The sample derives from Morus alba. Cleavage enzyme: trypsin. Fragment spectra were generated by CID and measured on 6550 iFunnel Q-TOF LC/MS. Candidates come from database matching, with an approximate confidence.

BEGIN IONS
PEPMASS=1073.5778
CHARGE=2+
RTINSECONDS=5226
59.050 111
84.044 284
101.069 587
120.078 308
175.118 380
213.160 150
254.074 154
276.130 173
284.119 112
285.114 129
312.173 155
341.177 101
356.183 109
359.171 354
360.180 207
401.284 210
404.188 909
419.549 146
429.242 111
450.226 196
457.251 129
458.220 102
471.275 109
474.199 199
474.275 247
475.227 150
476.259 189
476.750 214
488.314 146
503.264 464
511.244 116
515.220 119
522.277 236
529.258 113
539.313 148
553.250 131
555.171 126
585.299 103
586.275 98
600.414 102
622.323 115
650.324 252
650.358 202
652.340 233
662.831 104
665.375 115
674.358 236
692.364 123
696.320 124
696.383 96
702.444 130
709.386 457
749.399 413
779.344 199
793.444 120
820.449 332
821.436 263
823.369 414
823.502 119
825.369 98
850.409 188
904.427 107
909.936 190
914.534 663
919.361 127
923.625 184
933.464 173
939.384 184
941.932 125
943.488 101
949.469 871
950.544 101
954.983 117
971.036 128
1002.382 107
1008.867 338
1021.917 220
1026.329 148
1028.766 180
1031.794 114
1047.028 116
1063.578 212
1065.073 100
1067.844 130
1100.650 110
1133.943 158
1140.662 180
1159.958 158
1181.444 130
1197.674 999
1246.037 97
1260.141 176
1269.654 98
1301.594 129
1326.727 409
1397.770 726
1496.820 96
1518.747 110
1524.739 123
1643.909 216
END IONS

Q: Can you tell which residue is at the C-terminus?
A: Arginine, i.e. R.

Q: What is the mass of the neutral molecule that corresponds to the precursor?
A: 2145.141 Da [(m/z − 1.00728) × 2].

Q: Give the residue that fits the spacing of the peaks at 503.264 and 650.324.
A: Peak-to-peak difference 147.060; matches phenylalanine (F), residue mass 147.068.

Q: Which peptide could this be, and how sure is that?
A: FQQVFVAEPSVPDTISILR (0.99)

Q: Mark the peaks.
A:
ion	m/z
imm(E-H2O)	84.044
imm(Q)	101.069
imm(F)	120.078
y(1)	175.118
b(2)	276.130
y(3)	401.284
b(3)	404.188
y(4)	488.314
b(4)	503.264
b(5)	650.324
y(6)	702.444
b(6)	749.399
b(7)	820.449
y(8)	914.534
b(8)	949.469
prec-NH3++	1065.073
y(10)	1100.650
y(11)	1197.674
y(12)	1326.727
y(13)	1397.770
y(14)	1496.820
y(15)	1643.909